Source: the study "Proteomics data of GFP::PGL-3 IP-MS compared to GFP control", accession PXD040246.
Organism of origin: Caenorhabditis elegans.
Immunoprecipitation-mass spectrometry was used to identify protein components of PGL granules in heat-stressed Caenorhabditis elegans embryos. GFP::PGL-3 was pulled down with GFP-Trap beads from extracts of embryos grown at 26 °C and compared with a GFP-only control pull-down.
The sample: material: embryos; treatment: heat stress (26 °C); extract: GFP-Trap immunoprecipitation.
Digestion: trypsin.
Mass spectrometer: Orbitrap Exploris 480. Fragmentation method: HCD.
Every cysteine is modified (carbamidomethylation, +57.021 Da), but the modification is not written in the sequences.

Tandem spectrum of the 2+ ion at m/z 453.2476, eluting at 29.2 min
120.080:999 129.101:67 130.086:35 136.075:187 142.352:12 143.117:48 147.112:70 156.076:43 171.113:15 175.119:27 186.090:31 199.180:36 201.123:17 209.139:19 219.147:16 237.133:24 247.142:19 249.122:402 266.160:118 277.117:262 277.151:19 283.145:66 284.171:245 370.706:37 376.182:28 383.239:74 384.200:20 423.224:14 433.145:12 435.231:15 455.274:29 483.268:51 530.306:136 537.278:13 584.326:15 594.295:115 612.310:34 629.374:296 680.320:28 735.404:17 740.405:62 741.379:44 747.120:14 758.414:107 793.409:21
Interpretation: FEVFVHK
How sure: very strong
Matched intensity: 78%; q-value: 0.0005; Observed mass: 904.481 Da
Identified fragments:
120.080 999 Imm-F
129.101 67 y1-H2O
130.086 35 y1-NH3
136.075 187 n/a
142.352 12 n/a
143.117 48 n/a
147.112 70 y1
156.076 43 n/a
171.113 15 n/a
175.119 27 n/a
186.090 31 n/a
199.180 36 n/a
201.123 17 n/a
209.139 19 VH-CO internal
219.147 16 VF-CO internal
237.133 24 VH internal
247.142 19 VF internal
249.122 402 a2
266.160 118 y2-H2O
277.117 262 b2
277.151 19 n/a
283.145 66 n/a
284.171 245 y2
370.706 37 y6-H2O 2+
376.182 28 b3
383.239 74 y3
384.200 20 FVH internal
423.224 14 n/a
433.145 12 n/a
435.231 15 n/a
455.274 29 n/a
483.268 51 VFVH internal
530.306 136 y4
537.278 13 n/a
584.326 15 n/a
594.295 115 n/a
612.310 34 n/a
629.374 296 y5
680.320 28 n/a
735.404 17 n/a
740.405 62 y6-H2O
741.379 44 n/a
747.120 14 n/a
758.414 107 y6
793.409 21 n/a